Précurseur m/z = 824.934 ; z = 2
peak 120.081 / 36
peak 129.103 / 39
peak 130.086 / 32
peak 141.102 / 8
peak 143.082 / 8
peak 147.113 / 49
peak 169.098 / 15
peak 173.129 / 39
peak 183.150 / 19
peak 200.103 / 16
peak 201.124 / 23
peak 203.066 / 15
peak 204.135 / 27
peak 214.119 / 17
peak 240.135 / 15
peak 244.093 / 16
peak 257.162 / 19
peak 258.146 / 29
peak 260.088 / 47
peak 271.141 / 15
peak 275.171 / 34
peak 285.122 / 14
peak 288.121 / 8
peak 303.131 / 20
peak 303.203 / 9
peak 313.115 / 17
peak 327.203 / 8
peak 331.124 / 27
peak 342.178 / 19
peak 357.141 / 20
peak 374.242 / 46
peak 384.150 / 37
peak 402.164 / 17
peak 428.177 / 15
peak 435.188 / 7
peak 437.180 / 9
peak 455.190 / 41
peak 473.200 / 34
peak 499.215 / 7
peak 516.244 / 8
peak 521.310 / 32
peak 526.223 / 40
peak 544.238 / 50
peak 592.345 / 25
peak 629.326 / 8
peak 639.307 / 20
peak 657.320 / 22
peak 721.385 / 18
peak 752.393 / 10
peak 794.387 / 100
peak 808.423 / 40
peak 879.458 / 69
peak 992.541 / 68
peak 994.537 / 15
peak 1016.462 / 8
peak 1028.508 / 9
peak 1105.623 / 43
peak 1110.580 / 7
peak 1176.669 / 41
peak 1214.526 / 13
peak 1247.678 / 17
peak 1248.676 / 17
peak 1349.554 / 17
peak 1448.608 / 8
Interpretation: SDGAAAAILASEAFVQK
Chance of being right: 0.99
Mods: none; Calculated monoisotopic mass: 1647.8468 Da; Explained intensity: 71%; Bonds covered: 15 of 16; Source protein: Sterol carrier protein 2 (SCP2, P22307); Position in protein: 228-244; Observed mass: 1647.853 Da
Peak identities:
peak 120.081 / 36 [immonium F]
peak 129.103 / 39 [y1-H2O]
peak 130.086 / 32 [y1-NH3]
peak 141.102 / 8 [?]
peak 143.082 / 8 [internal-AA]
peak 147.113 / 49 [y1]
peak 169.098 / 15 [?]
peak 173.129 / 39 [?]
peak 183.150 / 19 [?]
peak 200.103 / 16 [internal-GAA]
peak 201.124 / 23 [?]
peak 203.066 / 15 [b2]
peak 204.135 / 27 [?]
peak 214.119 / 17 [internal-AAA]
peak 240.135 / 15 [?]
peak 244.093 / 16 [internal-DGA]
peak 257.162 / 19 [y2-H2O]
peak 258.146 / 29 [y2-NH3]
peak 260.088 / 47 [b3]
peak 271.141 / 15 [internal-GAAA]
peak 275.171 / 34 [y2]
peak 285.122 / 14 [?]
peak 288.121 / 8 [internal-ASE]
peak 303.131 / 20 [a4]
peak 303.203 / 9 [?]
peak 313.115 / 17 [b4-H2O]
peak 327.203 / 8 [internal-AAAI]
peak 331.124 / 27 [b4]
peak 342.178 / 19 [?]
peak 357.141 / 20 [?]
peak 374.242 / 46 [y3]
peak 384.150 / 37 [b5-H2O]
peak 402.164 / 17 [b5]
peak 428.177 / 15 [?]
peak 435.188 / 7 [internal-SEAF]
peak 437.180 / 9 [?]
peak 455.190 / 41 [b6-H2O]
peak 473.200 / 34 [b6]
peak 499.215 / 7 [?]
peak 516.244 / 8 [a7]
peak 521.310 / 32 [y4]
peak 526.223 / 40 [b7-H2O]
peak 544.238 / 50 [b7]
peak 592.345 / 25 [y5]
peak 629.326 / 8 [a8]
peak 639.307 / 20 [b8-H2O]
peak 657.320 / 22 [b8]
peak 721.385 / 18 [y6]
peak 752.393 / 10 [b9-H2O]
peak 794.387 / 100 [?]
peak 808.423 / 40 [y7]
peak 879.458 / 69 [y8]
peak 992.541 / 68 [y9]
peak 994.537 / 15 [?]
peak 1016.462 / 8 [?]
peak 1028.508 / 9 [?]
peak 1105.623 / 43 [y10]
peak 1110.580 / 7 [?]
peak 1176.669 / 41 [y11]
peak 1214.526 / 13 [?]
peak 1247.678 / 17 [?]
peak 1248.676 / 17 [?]
peak 1349.554 / 17 [?]
peak 1448.608 / 8 [?]

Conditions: The sample was taken from Homo sapiens. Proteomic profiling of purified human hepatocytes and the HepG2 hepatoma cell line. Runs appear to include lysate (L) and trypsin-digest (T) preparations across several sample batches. Sample details: method: Q Exactive, LC-MS/MS. Note that fragmentation was by HCD.